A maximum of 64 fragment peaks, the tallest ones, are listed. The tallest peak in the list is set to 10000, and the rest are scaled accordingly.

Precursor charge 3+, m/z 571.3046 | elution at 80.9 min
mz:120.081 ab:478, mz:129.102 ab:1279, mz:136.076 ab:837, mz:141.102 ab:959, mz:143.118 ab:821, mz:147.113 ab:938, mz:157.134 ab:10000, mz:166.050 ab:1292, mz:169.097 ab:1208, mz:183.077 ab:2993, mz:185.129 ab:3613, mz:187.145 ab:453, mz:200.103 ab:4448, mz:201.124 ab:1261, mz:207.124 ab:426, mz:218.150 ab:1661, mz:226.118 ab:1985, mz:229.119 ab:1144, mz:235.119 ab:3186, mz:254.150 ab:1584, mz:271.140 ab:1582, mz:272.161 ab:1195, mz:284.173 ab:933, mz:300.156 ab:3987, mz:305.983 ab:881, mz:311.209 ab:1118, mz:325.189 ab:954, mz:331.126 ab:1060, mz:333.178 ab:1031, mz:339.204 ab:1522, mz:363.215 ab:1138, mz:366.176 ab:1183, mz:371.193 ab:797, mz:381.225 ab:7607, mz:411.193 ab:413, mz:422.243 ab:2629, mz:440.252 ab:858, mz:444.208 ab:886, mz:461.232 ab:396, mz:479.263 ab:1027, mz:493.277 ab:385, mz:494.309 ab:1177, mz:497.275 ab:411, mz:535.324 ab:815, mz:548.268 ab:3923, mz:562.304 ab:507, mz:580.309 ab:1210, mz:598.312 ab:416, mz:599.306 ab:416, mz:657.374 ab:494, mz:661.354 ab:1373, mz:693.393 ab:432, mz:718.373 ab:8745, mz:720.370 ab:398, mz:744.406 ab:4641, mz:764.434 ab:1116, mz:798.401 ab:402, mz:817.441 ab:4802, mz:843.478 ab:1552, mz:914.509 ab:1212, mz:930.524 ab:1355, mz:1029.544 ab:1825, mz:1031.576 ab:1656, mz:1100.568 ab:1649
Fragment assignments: 129.10: y1-18; 136.08: immonium Y; 147.11: y1; 183.08: b2-17; 200.10: b2; 271.14: b3; 284.17: y2; 300.16: int(ALD); 363.22: y3-18; 371.19: int(LADA); 381.23: y3; 422.24: y7^2; 494.31: y4; 657.37: y5; 744.41: y6; 798.40: b8; 843.48: y7; 914.51: y8; 1029.54: y9; 1100.57: y10
Rank 1: AQALDLADAVSYLPHK 0.99
Modified residues: none; Calculated monoisotopic mass: 1710.8941 Da; Explained intensity: 37%; Neutral mass: 1710.892 Da

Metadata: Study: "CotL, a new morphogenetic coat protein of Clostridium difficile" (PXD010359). Sample organism: Clostridioides difficile 630. The study characterises CotL, a spore coat protein of Clostridioides difficile needed for assembly of the spore coat and exosporium. Shotgun proteomics of purified spores was used to identify spore proteins. Only one run, from strain 630 spores, is deposited here. Sample details: strain: 630; material: spores; extract: total spore proteins, urea 8 M. Proteolytic enzyme: trypsin. Spectra were acquired by HCD fragmentation; the instrument was Q Exactive HF.